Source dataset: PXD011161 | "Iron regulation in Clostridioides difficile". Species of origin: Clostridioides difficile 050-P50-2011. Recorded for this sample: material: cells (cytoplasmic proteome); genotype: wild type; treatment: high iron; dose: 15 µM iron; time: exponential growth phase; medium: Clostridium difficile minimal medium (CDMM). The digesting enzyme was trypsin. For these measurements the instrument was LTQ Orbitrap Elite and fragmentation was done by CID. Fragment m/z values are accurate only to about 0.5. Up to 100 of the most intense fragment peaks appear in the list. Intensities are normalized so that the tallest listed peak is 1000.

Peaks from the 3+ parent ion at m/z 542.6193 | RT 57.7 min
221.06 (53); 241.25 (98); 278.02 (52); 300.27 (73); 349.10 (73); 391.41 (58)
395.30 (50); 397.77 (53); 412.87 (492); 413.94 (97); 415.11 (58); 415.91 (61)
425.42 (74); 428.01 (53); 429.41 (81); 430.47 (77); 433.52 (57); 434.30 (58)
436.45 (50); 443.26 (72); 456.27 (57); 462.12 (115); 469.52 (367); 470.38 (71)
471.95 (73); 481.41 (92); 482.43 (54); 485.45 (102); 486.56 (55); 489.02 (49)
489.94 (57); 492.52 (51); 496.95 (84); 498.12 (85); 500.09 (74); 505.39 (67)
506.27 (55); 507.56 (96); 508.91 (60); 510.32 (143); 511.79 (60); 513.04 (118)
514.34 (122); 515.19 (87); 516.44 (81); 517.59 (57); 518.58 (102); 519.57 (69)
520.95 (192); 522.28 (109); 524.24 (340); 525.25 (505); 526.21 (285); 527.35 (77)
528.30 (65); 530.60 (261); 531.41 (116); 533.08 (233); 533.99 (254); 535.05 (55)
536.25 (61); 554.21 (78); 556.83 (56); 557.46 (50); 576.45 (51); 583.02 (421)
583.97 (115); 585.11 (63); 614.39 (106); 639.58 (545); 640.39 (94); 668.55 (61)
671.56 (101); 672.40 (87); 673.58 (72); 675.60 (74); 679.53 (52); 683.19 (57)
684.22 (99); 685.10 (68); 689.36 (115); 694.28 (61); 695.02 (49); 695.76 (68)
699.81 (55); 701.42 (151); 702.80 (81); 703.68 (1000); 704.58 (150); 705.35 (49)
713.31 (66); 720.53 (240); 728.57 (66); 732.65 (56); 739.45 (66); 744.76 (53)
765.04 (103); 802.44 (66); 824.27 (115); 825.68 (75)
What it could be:
1. GM[+31.9898]GALNILPIHSQSR, fairly high
Modifications: dioxidation on M2; Bond coverage: 7 of 14; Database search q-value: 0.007
Assignments: 703.68 -> y13++ | 639.58 -> y11++ | 412.87 -> y7++ | 583.02 -> y10++ | 469.52 -> y8++ or y13+++ | 462.12 -> b5 | 824.27 -> y7 | 689.36 -> b7 | 614.39 -> y5 | 349.10 -> b4 | 802.44 -> b8 | 221.06 -> b2 | 278.02 -> b3